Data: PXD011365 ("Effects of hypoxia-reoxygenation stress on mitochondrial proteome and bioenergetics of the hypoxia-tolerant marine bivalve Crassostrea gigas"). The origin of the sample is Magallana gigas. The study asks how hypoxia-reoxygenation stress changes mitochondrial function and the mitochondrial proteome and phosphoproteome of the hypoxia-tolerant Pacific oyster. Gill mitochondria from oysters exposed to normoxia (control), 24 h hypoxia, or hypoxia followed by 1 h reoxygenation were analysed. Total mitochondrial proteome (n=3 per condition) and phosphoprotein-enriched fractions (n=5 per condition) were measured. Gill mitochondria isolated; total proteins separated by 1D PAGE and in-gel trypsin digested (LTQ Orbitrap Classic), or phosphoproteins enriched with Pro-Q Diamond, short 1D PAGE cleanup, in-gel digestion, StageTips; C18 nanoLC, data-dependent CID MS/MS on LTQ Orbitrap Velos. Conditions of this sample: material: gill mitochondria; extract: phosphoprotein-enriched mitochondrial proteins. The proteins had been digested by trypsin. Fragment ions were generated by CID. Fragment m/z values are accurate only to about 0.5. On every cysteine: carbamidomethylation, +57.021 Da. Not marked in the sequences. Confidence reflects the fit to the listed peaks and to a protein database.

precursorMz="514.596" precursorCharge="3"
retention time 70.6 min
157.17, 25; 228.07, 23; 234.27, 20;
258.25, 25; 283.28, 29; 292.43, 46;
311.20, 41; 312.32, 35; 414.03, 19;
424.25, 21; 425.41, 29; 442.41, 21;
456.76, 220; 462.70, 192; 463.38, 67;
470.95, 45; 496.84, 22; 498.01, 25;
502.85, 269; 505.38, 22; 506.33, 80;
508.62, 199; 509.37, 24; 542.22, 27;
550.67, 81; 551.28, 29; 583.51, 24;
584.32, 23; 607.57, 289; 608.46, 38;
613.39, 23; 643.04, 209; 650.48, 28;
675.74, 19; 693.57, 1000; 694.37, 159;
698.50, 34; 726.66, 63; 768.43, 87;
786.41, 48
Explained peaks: y(3) +IHR at 425.41 | y(5) +GT at 583.51 | y(6) +D at 698.50 | y(8)^2 +LE at 470.95 | y(10)^2 +LC at 607.57 | y(11)^2 +A at 643.04 | y(12)^2 +T at 693.57 | b(3) +GVT at 258.25 | b(5) +AL at 442.41 | b(4)-H2O at 311.20 | y(12)^3 or y(8)-NH3^2 at 462.70 | b(11)-H2O^2 or y(9)^2 at 550.67
Proposed peptide: GVTALCLEDGTIHR (confidence 99%)
Calculated mass: 1540.7668 Da; Backbone bonds with an ion: 8 of 13; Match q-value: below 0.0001